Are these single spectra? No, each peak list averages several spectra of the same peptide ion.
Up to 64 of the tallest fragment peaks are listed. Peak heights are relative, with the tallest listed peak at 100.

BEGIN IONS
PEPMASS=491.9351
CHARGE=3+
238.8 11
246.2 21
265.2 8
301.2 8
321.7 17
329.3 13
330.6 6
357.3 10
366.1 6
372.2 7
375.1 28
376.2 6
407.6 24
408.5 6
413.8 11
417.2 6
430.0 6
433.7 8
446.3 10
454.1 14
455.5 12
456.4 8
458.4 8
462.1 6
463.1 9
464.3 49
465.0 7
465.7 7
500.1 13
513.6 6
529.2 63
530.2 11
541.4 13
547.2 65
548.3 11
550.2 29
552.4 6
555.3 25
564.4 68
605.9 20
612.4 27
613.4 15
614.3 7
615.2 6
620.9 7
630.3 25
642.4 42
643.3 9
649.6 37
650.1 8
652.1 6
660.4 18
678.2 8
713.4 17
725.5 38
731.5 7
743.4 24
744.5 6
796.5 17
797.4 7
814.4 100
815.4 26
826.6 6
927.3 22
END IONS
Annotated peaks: 246.2 y2, 375.1 y3, 238.8 y4++, 547.2 y5, 660.4 y6, 731.5 y7, 366.1 y7++, 329.3 b4, 630.3 b7, 743.4 b8, 372.2 b8++, 814.4 b9, 407.6 b9++, 927.3 b10, 464.3 b10++, 500.1 b11++, 550.2 b12++, 564.4 y11-H2O++, 605.9 b13-H2O++, 301.2 a4, 357.3 y7-H2O++ or y3-H2O, 541.4 b12-H2O++ or b6-H2O, 376.2 y3 M+1, 548.3 y5 M+1, 744.5 b8 M+1, 815.4 b9 M+1
Proposed peptides:
1. TGGLTEALALATEAR, 99%
Modified residues: none
Formula: C62H108N18O23
Backbone bonds with an ion: 8 of 14
Protein match: L-Ala-D/L-Glu epimerase (ycjG, P51981)
Location: 251-265
Order taken from the database: T1-L4, T5-A7, A14-R15

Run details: The sample is from Escherichia coli. The peptide ions were fragmented by CID. Low-resolution MS/MS; allow 0.5 m/z on fragment masses.